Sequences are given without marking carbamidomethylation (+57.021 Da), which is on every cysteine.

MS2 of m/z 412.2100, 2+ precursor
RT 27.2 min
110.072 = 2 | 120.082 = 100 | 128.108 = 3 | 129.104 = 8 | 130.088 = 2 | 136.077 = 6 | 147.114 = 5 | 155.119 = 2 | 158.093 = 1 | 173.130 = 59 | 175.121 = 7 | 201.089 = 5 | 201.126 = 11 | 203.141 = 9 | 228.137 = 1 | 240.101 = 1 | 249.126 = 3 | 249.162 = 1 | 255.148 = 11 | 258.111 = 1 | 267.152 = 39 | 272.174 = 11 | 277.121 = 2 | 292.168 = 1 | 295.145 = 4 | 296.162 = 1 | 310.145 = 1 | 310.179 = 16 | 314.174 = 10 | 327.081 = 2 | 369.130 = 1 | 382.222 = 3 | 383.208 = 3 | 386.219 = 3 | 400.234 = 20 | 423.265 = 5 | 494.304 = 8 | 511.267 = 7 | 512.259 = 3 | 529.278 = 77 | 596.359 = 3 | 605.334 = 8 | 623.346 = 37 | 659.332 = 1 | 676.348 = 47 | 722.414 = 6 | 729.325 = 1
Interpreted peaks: immonium F (120.082); y1-17 (158.093); y1 (175.121); int EQ-18 (240.101); int FE-28 (249.126); y2-17 (255.148); int EQ (258.111); a2 (267.152); y2 (272.174); int FE (277.121); b2 (295.145); y3-18 (382.222); y3-17 (383.208); y3 (400.234); y4-18 (511.267); y4 (529.278); y5 (676.348)
Sequences that fit: {"FFEQPR": 0.99}
PTMs: none
Intensity explained: 60%
Bonds covered: 5 of 5
Protein: Tubulin monoglutamylase TTLL4 (TTLL4, Q14679)
Residues: 1038-1043
Observed mass: 822.405 Da
Residues whose order the peaks leave open: none

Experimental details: Sample: Homo sapiens. Protease for the digest: trypsin. Peptides were fragmented with HCD.